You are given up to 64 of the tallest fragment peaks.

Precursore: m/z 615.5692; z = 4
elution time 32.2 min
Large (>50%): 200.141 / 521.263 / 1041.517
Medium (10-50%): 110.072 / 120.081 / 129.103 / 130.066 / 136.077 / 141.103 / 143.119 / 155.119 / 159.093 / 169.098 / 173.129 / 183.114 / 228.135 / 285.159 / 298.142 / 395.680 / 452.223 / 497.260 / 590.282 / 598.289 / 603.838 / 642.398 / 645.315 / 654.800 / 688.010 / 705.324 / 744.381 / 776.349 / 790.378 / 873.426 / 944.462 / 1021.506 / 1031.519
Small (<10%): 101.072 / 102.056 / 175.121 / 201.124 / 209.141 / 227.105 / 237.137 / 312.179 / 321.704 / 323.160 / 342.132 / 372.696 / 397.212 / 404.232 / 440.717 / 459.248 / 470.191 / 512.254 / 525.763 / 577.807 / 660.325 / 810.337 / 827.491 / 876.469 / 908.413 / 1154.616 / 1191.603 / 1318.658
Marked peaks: 175.12 (y1 +R), 459.25 (y3 +HF), 645.32 (y5 +GE), 323.16 (y5^2+), 744.38 (y6 +V), 372.70 (y6^2+), 873.43 (y7 +E), 944.46 (y8 +A), 1041.52 (y9 +P), 521.26 (y9^2+), 1154.62 (y10 +L), 577.81 (y10^2+), 1031.52 (y17^2+), 688.01 (y17^3+), 228.14 (b2 +NL), 285.16 (b3 +G), 512.25 (y9-H2O^2+), 200.14 (a2), 141.10 (int PA-CO), 169.10 (int PA), 227.11 (int PE), 298.14 (int PAE), 342.13 (int PED), 397.21 (int GLPE), 404.23 (int QKF), 470.19 (int PEDQ), 598.29 (int PEDQK), 101.07 (imm. Q), 102.06 (imm. E), 110.07 (imm. H), 120.08 (imm. F), 136.08 (imm. Y)
Matches:
1. NLGLPEDQKFYLPAEVGEHFR, near certain
PTMs: none; Molecular formula: C113H167N29O33; Calculated monoisotopic mass: 2458.2281 Da; Share of listed intensity explained: 62%; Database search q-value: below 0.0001; Protein: Transketolase (tkt, A0A4P6HQN8); Precursor neutral mass: 2458.248 Da; Order taken from the database: N1-L2, P5-Y11, G17-E18, H19-F20

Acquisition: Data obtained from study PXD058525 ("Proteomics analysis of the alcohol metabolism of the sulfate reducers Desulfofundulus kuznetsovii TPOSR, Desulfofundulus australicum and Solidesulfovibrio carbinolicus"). The sample: material: cells; genotype: wild type; treatment: electron donor: ethanol; dose: 20 mM; medium: sulfate basal medium with cobalt and vitamin B12; time: mid-exponential phase. Protease used: trypsin. Instrument and fragmentation method: Orbitrap Exploris 480, HCD.